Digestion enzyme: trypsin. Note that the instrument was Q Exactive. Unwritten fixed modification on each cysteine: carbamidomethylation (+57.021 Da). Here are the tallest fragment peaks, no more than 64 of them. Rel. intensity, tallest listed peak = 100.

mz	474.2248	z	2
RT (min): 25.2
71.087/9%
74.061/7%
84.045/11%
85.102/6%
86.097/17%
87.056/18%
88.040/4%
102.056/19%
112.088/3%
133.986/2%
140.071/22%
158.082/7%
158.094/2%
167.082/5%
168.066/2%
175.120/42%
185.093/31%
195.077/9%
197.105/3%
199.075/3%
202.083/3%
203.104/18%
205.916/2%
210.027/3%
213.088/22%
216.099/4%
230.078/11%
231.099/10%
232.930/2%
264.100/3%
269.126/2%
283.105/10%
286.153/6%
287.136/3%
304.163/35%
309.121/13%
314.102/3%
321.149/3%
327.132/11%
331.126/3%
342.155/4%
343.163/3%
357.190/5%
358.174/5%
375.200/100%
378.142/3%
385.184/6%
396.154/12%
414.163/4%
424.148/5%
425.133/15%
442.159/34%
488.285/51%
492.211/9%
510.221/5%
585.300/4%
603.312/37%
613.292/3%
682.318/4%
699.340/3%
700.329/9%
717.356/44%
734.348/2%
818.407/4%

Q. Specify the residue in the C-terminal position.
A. Arginine, R.

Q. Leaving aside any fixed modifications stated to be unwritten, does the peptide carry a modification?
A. None to report.

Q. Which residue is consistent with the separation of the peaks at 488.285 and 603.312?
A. Gap 115.027: aspartate (D), residue mass 115.027.

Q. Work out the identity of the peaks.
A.
m/z 175.12: y1+
m/z 304.16: y2+
m/z 375.20: y3+
m/z 488.29: y4+
m/z 603.31: y5+
m/z 717.36: y6+
m/z 818.41: y7+
m/z 231.10: b2+
m/z 158.09: y1-NH3+
m/z 286.15: y2-H2O+
m/z 287.14: y2-NH3+
m/z 357.19: y3-H2O+
m/z 358.17: y3-NH3+
m/z 585.30: y5-H2O+
m/z 699.34: y6-H2O+
m/z 700.33: y6-NH3+
m/z 213.09: b2-H2O+
m/z 327.13: b3-H2O+
m/z 442.16: b4-H2O+
m/z 102.06: a1+
m/z 203.10: a2+
m/z 202.08: int(ND-CO)
m/z 216.10: int(TN)
m/z 230.08: int(ND)
m/z 331.13: int(TND)
m/z 343.16: int(NDL)
m/z 74.06: imm(T)
m/z 84.05: imm(E-H2O)
m/z 86.10: imm(L/I)
m/z 87.06: imm(N)
m/z 88.04: imm(D)
m/z 112.09: imm(R-NH3)

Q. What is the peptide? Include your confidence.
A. ETNDLAER (secure)